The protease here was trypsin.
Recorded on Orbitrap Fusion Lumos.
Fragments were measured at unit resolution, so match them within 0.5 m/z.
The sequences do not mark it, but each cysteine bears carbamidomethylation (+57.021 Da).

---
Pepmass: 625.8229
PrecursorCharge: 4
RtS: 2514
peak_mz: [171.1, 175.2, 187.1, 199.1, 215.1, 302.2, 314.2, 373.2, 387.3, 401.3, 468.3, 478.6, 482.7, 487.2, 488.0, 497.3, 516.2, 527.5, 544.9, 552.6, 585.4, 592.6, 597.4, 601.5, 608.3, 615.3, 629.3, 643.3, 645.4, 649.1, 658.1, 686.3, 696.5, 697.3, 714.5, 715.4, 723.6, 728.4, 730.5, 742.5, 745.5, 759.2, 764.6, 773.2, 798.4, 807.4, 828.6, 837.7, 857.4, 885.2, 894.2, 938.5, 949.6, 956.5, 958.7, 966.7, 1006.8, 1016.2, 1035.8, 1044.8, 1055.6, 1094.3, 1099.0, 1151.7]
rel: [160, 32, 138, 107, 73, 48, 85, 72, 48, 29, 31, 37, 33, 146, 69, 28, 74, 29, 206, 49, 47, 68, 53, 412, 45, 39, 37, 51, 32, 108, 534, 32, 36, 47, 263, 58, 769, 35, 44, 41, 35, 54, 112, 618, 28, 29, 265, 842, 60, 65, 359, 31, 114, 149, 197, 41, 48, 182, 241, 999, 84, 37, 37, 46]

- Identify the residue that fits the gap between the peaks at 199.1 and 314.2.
  The peaks are 115.1 apart, matching aspartate (D) with residue mass 115.0.

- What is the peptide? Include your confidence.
  VVDVGDEIEVMILDIDEERRR (99%)

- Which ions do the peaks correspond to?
  175.2 = y1 +R, 487.2 = y3 +RR, 745.5 = y5 +EE, 544.9 = y8^2 +DID, 601.5 = y9^2 +L, 658.1 = y10^2 +I, 723.6 = y11^2 +M, 773.2 = y12^2 +V, 837.7 = y13^2 +E, 894.2 = y14^2 +I, 958.7 = y15^2 +E, 1016.2 = y16^2 +D, 1044.8 = y17^2 +G, 1094.3 = y18^2 +V, 1151.7 = y19^2 +D, 199.1 = b2 +VV, 314.2 = b3 +D, 585.4 = b6 +VGD, 956.5 = b9 +EIE, 1055.6 = b10 +V, 764.6 = b14^2, 728.4 = y5-NH3, 649.1 = y10-H2O^2, 828.6 = y13-H2O^2, 949.6 = y15-H2O^2, 1035.8 = y17-H2O^2, 938.5 = b9-H2O, 171.1 = a2, 714.5 = b7 or y11-H2O^2

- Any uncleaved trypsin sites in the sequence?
  Missed cleavages: 2; C-terminal to R19 and R20.

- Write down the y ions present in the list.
  y1, y3, y5, y8, y9, y10, y11, y12, y13, y14, y15, y16, y17, y18 and y19.

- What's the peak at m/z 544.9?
  That's y8^2 at m/z 544.9, in other words the last 8 residues (DIDEERRR), charge 2+.

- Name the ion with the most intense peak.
  The peak at m/z 1044.8 is y17^2: the last 17 residues (GDEIEVMILDIDEERRR), charge 2+.